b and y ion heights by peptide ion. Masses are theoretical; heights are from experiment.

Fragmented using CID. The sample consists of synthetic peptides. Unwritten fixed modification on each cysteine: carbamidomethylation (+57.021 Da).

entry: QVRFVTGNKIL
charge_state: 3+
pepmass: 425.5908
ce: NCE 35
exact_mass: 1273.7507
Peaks
(132.102, 20)(y1) (245.186, 30)(y2) (272.676, 20)(y5 2+)
(315.690, 30)(b5 2+) (323.200, 80)(y6 2+) (366.214, 160)(b6 2+)
(373.281, 30)(y3) (394.724, 20)(b7 2+) (446.269, 10)(y8 2+)
(451.746, 30)(b8 2+) (487.324, 30)(y4) (515.793, 1000)(b9 2+)
(524.319, 70)(y9 2+) (531.304, 20)(b4) (544.345, 100)(y5)
(572.335, 120)(b10 2+) (573.853, 30)(y10 2+) (630.372, 40)(b5)
(645.393, 90)(y6)
//

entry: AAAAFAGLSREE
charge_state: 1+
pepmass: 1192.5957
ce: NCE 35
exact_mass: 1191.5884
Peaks
(432.224, 60)(b5) (433.204, 30)(y3) (503.261, 40)(b6)
(520.236, 50)(y4) (560.283, 70)(b7) (633.320, 40)(y5)
(673.367, 210)(b8) (690.342, 130)(y6) (760.399, 50)(b9)
(761.379, 160)(y7) (908.447, 90)(y8) (916.500, 750)(b10)
(979.484, 120)(y9) (1045.542, 1000)(b11) (1050.521, 170)(y10)
(1121.559, 60)(y11)
//

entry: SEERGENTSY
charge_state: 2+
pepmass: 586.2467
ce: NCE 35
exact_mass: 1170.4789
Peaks
(182.081, 256)(y1) (217.082, 47)(b2) (269.113, 582)(y2)
(370.161, 163)(y3) (401.670, 47)(b7 2+) (452.194, 163)(b8 2+)
(478.209, 744)(y8 2+) (484.204, 140)(y4) (495.710, 1000)(b9 2+)
(502.226, 116)(b4) (559.247, 163)(b5) (670.268, 116)(y6)
(688.290, 349)(b6) (802.333, 395)(b7) (826.369, 47)(y7)
(903.380, 884)(b8) (955.412, 186)(y8) (990.412, 814)(b9)
//